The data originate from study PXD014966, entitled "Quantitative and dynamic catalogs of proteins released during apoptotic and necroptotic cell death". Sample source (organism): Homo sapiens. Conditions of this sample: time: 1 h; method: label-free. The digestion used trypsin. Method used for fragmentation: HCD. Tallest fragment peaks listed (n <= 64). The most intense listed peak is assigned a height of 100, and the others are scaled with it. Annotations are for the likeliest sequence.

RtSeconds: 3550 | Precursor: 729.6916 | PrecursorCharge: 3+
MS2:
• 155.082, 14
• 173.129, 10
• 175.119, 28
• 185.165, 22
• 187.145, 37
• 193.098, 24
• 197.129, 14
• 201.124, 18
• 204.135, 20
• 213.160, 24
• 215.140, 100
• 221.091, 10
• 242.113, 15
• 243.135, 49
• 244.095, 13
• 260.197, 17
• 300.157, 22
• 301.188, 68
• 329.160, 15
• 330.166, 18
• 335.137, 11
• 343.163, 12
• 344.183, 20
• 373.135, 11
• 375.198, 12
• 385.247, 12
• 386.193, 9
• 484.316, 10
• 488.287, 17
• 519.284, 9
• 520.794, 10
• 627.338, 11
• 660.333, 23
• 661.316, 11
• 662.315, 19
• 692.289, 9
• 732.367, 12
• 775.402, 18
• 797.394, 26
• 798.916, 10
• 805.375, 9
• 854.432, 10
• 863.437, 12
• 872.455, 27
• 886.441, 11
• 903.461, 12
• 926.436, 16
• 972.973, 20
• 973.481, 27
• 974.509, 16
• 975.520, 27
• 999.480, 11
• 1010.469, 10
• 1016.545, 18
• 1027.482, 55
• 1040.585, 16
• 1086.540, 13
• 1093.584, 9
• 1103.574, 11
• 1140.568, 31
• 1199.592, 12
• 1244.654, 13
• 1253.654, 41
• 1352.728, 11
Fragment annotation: {"204.135": "y2", "375.198": "y4", "488.287": "y5", "660.333": "y7", "797.394": "y8", "926.436": "y9", "1027.482": "y10", "1140.568": "y11", "1253.654": "y12", "627.338": "y12^2", "1352.728": "y13", "972.973": "y18^2", "243.135": "b2", "300.157": "b3", "1010.469": "y10-NH3", "215.140": "a2", "343.163": "internal DQV", "373.135": "internal EDQ", "973.481": "y18^2 isotope"}
Best match: IEGYEDQVLITEHGDLGNGK (confidence 99%)
Chemical formula: C94H147N25O35
Calculated monoisotopic mass: 2186.0491 Da
Mass error: +1.7 ppm
Share of listed intensity explained: 41%
Bond coverage: 12 of 19
From protein: F-actin-capping protein subunit alpha-2 (CAPZA2, P47755)
Protein positions: 67-86
Organism: Homo sapiens
Measured neutral mass: 2186.053 Da
Residues the ladder does not order: I1-E2, Y4-Q7, G14-D15, G17-N18, G19-K20
Likely interfering peptide: TIEVLQLQDQGSK (2+), giving b3 344.183, y6 662.315, y7 775.402, y8 903.461, y9 1016.545, y11 1244.654